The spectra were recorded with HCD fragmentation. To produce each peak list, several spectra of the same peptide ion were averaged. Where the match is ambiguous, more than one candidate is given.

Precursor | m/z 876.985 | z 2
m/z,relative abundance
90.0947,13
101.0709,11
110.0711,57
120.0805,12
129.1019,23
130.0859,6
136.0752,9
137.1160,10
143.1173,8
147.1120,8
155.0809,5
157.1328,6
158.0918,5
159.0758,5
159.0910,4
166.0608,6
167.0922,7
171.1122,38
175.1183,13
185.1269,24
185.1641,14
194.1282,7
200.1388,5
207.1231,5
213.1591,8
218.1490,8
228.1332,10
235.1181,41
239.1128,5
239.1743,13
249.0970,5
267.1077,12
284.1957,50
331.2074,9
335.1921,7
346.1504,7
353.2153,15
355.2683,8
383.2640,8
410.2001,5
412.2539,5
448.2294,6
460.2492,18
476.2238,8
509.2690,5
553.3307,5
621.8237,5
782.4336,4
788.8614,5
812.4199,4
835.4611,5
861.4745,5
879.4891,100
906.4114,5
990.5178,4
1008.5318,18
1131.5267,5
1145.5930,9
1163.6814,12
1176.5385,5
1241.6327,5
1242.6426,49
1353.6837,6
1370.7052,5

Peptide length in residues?
It has 17 residues.

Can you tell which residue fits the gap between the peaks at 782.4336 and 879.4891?
The gap comes to 97.0555. The residue that fits is proline (P), residue mass 97.0528.

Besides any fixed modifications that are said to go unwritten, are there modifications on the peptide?
Yes; a heavy SILAC label on R17.

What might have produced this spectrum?
VALVQPHEPGATTVPAR(+10.01)
Assignment confidence: secure

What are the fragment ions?
101.0709 -> immonium Q; 110.0711 -> immonium H; 143.1173 -> a2; 155.0809 -> internal PG; 171.1122 -> b2; 185.1269 -> y1; 185.1641 -> internal LV-CO; 200.1388 -> internal VQ-CO; 207.1231 -> internal PH-CO; 213.1591 -> internal LV; 228.1332 -> internal VQ; 235.1181 -> internal PH; 239.1128 -> internal HE-CO; 249.0970 -> internal HE-H2O; 267.1077 -> internal HE; 284.1957 -> b3; 353.2153 -> y3; 355.2683 -> a4; 383.2640 -> b4; 412.2539 -> internal ALVQ; 553.3307 -> y5; 621.8237 -> y12 2+; 782.4336 -> y8; 861.4745 -> y9-H2O; 879.4891 -> y9; 990.5178 -> y10-H2O; 1008.5318 -> y10; 1145.5930 -> y11; 1242.6426 -> y12; 1353.6837 -> y13-NH3; 1370.7052 -> y13

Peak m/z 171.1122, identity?
That's b2 at m/z 171.1122, in other words the first 2 residues (VA), charge 1+.

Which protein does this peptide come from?
Beta sliding clamp (dnaN, P0A988), residues 57 to 73.